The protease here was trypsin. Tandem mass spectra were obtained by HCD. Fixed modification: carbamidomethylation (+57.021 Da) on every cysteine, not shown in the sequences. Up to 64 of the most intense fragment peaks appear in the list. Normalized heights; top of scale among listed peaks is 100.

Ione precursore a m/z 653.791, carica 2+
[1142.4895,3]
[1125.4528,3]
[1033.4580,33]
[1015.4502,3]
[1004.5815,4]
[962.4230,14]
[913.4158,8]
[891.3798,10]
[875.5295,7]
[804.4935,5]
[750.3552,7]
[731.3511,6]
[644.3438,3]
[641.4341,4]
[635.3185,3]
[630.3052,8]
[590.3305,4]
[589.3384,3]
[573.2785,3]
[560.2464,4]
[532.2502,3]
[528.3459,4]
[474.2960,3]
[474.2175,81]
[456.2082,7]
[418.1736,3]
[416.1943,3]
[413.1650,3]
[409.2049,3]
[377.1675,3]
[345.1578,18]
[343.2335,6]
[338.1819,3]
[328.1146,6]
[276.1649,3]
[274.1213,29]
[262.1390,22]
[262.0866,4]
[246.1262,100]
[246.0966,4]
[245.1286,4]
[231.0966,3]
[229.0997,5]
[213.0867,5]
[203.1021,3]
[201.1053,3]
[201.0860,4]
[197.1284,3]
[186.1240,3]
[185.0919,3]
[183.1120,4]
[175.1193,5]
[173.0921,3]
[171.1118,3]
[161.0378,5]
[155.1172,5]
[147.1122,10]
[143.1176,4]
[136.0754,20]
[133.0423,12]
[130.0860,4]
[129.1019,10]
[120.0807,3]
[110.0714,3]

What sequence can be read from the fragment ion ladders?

From precursor m/z 653.791 and charge 2+, the neutral mass comes to 1305.567 Da.

y ladder, read from the C-terminal end, beginning with water plus a proton (19.018):
y1 147.1122: +128.0944 = K
y2 262.1390: +115.0268 = D
y3 377.1675: +115.0285 = D
y4 474.2175: +97.0500 = P
y5 573.2785: +99.0610 = V
y6 630.3052: +57.0267 = G
y7 731.3511: +101.0459 = T
y8 891.3798: +160.0287 = C(+57.02)
y9 962.4230: +71.0432 = A
y10 1033.4580: +71.0350 = A
From: last y ion; to: whole peptide (MH+); difference: 273.12 = tentatively C(+57.02) + L/I, or S + W, order unknown

b series (read from the N-terminus; start 1.007, a proton):
b2 274.1213: +273.1140 = tentatively C(+57.02) + L/I, or S + W, order unknown
b3 345.1578: +71.0365 = A
b4 416.1943: +71.0365 = A

The steps fix <gap 273.1140>AACTGVPDDK, where a mass stands for residues that they leave open.

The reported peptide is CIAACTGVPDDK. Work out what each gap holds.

273.1140 Da is C[+57.0215]I, whose residues add up to 273.115.
Total: 1305.569 Da calculated, 1305.567 Da from the precursor.

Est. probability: 99%
Fragment annotation:
ion	m/z
y(1)+	147.1122
y(2)+	262.1390
y(3)+	377.1675
y(4)+	474.2175
y(5)+	573.2785
y(6)+	630.3052
y(7)+	731.3511
y(8)+	891.3798
y(9)+	962.4230
y(10)+	1033.4580
b(2)+	274.1213
b(3)+	345.1578
b(4)+	416.1943
y(1)-H2O+	129.1019
y(1)-NH3+	130.0860
y(4)-H2O+	456.2082
y(10)-H2O+	1015.4502
a(1)+	133.0423
a(2)+	246.1262
internal PD-CO	185.0919
internal VP	197.1284
internal PD	213.0867
internal CT	262.0866
internal PDD	328.1146
internal CTGV	418.1736